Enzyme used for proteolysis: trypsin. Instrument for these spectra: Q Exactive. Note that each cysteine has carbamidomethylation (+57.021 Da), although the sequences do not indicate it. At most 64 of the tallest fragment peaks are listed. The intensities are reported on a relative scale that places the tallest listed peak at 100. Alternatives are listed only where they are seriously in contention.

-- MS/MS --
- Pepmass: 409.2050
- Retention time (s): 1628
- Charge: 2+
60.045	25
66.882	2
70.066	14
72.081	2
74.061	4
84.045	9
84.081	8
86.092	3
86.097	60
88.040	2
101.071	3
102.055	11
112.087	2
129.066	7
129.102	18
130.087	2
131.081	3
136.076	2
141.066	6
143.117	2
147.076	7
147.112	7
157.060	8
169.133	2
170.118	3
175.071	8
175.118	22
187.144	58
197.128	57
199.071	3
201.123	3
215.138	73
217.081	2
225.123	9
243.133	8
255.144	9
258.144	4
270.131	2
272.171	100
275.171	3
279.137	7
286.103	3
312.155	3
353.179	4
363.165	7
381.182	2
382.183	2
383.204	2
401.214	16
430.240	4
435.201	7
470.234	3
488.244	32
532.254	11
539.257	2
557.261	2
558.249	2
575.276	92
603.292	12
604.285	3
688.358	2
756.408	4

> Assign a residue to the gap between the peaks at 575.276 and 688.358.
The observed gap, 113.082, agrees with the residue mass of leucine or isoleucine (L/I), 113.084.

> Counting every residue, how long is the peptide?
7 residues long.

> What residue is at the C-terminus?
Arginine (R).

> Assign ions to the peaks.
y1 +R 175.12
y2 +P 272.17
y3 +E 401.21
y4 +S 488.24
y5 +S 575.28
y6 +L 688.36
b2 +EL 243.13
y2-17 255.14
y3-18 383.20
y4-18 470.23
y5-18 557.26
y5-17 558.25
y5-18^2+ 279.14
b2-18 225.12
b3-18 312.16
a1 102.06
a2 215.14
int SS-28 147.08
int SS-18 157.06
int SS 175.07
int SE-18 199.07
int LS 201.12
int SE 217.08
imm. S 60.05
imm. P 70.07
imm. E-18 84.05
imm. L/I 86.10
imm. R-17 112.09

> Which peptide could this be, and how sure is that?
ELSSEPR - 0.99